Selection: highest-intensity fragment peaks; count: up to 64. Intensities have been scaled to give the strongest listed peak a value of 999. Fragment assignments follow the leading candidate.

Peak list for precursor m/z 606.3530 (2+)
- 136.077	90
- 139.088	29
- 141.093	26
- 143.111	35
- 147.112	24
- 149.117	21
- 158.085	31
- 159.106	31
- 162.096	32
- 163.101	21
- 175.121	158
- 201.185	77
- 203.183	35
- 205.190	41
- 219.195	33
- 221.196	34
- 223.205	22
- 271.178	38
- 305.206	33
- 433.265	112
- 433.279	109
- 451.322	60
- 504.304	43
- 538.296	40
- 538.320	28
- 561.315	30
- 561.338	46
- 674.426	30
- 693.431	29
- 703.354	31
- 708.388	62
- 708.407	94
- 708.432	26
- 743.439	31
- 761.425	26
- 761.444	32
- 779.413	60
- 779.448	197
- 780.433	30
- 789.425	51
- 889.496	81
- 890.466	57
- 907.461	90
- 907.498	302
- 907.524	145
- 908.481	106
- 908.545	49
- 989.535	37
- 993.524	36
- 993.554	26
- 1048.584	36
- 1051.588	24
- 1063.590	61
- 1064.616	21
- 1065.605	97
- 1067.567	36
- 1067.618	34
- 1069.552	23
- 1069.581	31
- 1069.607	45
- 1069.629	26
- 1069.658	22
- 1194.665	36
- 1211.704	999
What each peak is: 175.121 (y1); 538.296 (y4); 708.407 (y6); 779.448 (y7); 433.265 (b1); 504.304 (b2); 561.338 (b3); 674.426 (b4); 761.444 (b5); 271.178 (y2-NH3); 761.425 (y7-H2O); 743.439 (b5-H2O); 907.498 (b6-NH3); 1211.704 (prec); 136.077 (immonium Y)
Candidates, best first:
#1 (+304.21)-QAGLSYIR (confidence 0.99)
Species: Felis catus
Observed mass: 1210.691 Da
Stretches of unproven order: Y6-I7

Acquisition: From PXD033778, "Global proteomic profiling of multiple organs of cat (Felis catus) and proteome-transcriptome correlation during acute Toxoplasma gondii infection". Sample from Felis catus. Experimental condition: time: 7 days post-infection. The proteins underwent trypsin digestion. Tandem mass spectra were obtained on TripleTOF 5600.